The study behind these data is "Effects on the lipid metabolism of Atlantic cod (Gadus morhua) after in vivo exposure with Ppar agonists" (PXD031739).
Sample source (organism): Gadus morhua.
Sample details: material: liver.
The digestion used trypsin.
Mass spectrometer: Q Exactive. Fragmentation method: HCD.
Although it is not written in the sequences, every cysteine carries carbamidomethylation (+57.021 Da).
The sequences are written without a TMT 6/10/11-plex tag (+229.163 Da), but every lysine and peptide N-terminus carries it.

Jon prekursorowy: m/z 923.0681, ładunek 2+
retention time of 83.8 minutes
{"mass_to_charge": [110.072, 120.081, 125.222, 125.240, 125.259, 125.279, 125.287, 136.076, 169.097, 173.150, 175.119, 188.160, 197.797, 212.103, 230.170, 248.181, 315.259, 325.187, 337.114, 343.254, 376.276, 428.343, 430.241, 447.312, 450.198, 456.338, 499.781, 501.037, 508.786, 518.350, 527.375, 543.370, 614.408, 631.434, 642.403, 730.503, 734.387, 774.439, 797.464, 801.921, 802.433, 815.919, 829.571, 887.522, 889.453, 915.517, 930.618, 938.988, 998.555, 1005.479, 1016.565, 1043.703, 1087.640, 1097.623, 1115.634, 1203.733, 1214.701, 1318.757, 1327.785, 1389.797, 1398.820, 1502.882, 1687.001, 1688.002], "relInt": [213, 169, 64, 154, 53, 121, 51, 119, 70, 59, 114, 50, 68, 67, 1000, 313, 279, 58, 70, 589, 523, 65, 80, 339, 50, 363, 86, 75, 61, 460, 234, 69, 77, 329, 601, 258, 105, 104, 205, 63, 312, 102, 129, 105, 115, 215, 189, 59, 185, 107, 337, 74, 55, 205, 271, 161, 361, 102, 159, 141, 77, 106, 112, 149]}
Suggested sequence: LLADCLTVVIAAK (high, 99%)
Mods: only the fixed ones | Explained intensity: 72% | Residues the ladder does not order: none
Peak assignments: 230.170 (whole tag), 315.259 (a1), 343.254 (b1), 376.276 (y1), 428.343 (a2), 447.312 (y2), 456.338 (b2), 518.350 (y3), 527.375 (b3), 614.408 (y4-NH3), 631.434 (y4), 642.403 (b4), 730.503 (y5), 774.439 (a5), 802.433 (b5), 829.571 (y6), 887.522 (a6), 915.517 (b6), 930.618 (y7), 998.555 (b7-H2O), 1016.565 (b7), 1043.703 (y8), 1087.640 (a8), 1097.623 (b8-H2O), 1115.634 (b8), 1203.733 (y9), 1214.701 (b9), 1318.757 (y10), 1327.785 (b10), 1389.797 (y11), 1398.820 (b11), 1502.882 (y12)